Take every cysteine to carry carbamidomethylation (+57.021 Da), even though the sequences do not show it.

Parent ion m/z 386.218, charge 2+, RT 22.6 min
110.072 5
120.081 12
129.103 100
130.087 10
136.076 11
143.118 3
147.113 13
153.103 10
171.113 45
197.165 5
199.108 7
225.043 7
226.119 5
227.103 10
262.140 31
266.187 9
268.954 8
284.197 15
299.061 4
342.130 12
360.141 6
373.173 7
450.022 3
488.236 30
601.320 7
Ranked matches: {"GILEPDK": "45%", "GLLEPDK": "45%"}
The sequence fits with Ile and with Leu.
Peak assignments (best match): {"147.11": "y1", "262.14": "y2", "488.24": "y4", "601.32": "y5", "171.11": "b2", "284.20": "b3", "129.10": "y1-H2O", "130.09": "y1-NH3", "153.10": "b2-H2O", "266.19": "b3-H2O", "143.12": "a2", "199.11": "int(EP-CO)", "227.10": "int(EP)", "342.13": "int(EPD)"}

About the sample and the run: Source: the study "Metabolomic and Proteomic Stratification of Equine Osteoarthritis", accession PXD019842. In terms of species, the sample is from Equus caballus. Conditions of this sample: material: synovial fluid; extract: ProteoMiner depleted. The digesting enzyme was trypsin. Data acquired on Q Exactive.